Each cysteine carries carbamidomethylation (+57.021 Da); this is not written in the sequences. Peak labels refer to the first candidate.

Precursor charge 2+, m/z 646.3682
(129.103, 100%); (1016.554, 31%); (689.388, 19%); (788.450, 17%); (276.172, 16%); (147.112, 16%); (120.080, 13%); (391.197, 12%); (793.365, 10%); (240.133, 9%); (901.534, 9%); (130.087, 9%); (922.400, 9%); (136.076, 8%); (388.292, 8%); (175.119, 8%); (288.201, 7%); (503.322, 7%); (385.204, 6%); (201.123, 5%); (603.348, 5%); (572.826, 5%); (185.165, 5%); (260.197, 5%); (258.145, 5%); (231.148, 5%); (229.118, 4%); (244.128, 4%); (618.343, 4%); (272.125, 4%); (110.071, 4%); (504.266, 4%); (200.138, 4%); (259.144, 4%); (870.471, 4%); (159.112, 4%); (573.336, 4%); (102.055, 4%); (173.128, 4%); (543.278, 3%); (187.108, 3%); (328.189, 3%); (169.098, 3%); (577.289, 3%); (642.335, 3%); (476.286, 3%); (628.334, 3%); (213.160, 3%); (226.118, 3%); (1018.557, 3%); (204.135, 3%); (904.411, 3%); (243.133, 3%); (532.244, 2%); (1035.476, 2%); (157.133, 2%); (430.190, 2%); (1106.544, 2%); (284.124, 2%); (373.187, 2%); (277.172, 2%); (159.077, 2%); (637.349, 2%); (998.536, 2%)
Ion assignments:
120.080 → F immonium
129.103 → y1-H2O
130.087 → y1-NH3
147.112 → y1
185.165 → internal LV-CO
201.123 → internal DL-CO
213.160 → internal LV
229.118 → internal DL
244.128 → internal KD
259.144 → b2-NH3
260.197 → y2
276.172 → b2
328.189 → internal DLV
373.187 → b3-H2O
388.292 → y3
391.197 → b3
430.190 → internal ADDK
503.322 → y4
572.826 → y10^2
603.348 → b5
618.343 → y5
637.349 → parent-H2O^2
689.388 → y6
788.450 → y7
901.534 → y8
998.536 → y9-H2O
1016.554 → y9
Leading candidate: FKDLVADDKLK
Assignment confidence: very high, 99%
Next best: none found
PTMs: none
Calculated monoisotopic mass: 1290.7184 Da
Matched intensity: 68%
Bond coverage: 10 of 10
Neutral mass: 1290.722 Da
Order taken from the database: none

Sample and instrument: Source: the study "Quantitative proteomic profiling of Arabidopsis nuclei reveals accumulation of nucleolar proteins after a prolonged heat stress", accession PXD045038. This sample is of Arabidopsis thaliana origin. Peptides were produced with trypsin as the protease. Which instrument? Q Exactive Plus.